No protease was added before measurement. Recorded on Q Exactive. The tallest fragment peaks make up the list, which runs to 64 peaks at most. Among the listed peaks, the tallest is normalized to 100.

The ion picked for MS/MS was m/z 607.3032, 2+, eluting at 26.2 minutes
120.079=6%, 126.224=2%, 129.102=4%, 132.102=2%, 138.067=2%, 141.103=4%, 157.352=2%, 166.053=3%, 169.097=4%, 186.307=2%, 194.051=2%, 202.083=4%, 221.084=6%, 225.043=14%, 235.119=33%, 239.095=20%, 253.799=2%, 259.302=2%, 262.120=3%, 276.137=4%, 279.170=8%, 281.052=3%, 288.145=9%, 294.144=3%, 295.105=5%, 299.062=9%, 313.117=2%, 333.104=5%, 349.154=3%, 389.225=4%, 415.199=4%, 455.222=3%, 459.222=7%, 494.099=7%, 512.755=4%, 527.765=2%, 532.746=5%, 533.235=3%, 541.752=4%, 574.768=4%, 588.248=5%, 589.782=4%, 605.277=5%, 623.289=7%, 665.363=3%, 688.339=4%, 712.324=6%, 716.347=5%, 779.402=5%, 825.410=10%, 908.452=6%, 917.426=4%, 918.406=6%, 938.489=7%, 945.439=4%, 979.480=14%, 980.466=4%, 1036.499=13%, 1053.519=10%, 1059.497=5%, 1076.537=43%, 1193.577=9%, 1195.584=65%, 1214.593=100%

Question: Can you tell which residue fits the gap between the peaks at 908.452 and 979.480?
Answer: Difference 71.028, in line with alanine (A) (residue mass 71.037).

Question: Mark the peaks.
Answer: 132.102 [y1]; 279.170 [y2]; 665.363 [y6]; 779.402 [y7]; 908.452 [y8]; 979.480 [y9]; 1076.537 [y10]; 235.119 [b2]; 541.752 [b10++]; 1059.497 [y10-NH3]; 288.145 [b3-H2O]; 588.248 [b6-H2O]; 716.347 [b7-H2O]; 917.426 [b9-H2O]; 918.406 [b9-NH3]; 532.746 [b10-H2O++]; 533.235 [b10-NH3++]; 120.079 [immonium F]

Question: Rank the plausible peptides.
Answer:
#1 HPAENGKSNFL | 0.99

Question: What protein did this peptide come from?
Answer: Beta-2-microglobulin (B2M, P61769), residues 33 to 43.

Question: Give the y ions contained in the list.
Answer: y1, y2, y6, y7, y8, y9 and y10.

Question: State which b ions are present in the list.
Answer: b2 and b10.